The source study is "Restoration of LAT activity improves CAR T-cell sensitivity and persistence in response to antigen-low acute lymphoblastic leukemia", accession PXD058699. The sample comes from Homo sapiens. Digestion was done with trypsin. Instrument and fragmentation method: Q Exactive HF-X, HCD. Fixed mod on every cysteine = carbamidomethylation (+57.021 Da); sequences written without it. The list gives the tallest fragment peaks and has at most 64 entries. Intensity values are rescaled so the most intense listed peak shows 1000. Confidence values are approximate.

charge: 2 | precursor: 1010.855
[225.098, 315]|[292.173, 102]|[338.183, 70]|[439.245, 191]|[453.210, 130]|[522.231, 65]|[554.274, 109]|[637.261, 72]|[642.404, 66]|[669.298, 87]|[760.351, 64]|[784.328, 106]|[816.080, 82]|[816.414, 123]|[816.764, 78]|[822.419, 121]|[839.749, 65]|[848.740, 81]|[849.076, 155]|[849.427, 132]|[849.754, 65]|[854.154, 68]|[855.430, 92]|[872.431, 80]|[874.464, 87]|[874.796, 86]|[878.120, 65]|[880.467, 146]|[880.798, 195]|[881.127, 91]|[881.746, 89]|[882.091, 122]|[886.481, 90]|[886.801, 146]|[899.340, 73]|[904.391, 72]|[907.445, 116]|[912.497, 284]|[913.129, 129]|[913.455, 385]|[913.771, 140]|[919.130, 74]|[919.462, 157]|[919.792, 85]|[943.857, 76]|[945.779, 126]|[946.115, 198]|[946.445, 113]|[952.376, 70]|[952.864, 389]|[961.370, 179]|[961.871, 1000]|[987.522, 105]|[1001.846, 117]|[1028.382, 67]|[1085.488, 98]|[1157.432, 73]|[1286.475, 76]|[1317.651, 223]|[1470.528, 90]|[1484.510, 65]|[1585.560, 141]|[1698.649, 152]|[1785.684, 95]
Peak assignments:
mz,ion
961.871,parent-H3PO4 2+
225.098,b2
439.245,y5
1698.649,y16-H3PO4
886.801,b17-H3PO4 2+
1585.560,y15-H3PO4
453.210,b4
1001.846,parent-H2O 2+
554.274,y6
784.328,y8
1785.684,y17-H3PO4
1470.528,y14-H3PO4
669.298,y7
1286.475,y12
1157.432,y11
637.261,b6-H3PO4
338.183,b3
1028.382,y10
839.749,b15-H2O 2+
1484.510,b13-H3PO4
522.231,b5-H3PO4
Leading candidate: HSLDS(ph)DEEEDDDDGGSSK(+4)
Chance of being right: 99%
Modifications: phosphorylation on S5 and a SILAC label on K18 | Explained intensity: 38% | Bond coverage: 10 of 17 | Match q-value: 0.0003 | Species: Homo sapiens | Precursor neutral mass: 2019.695 Da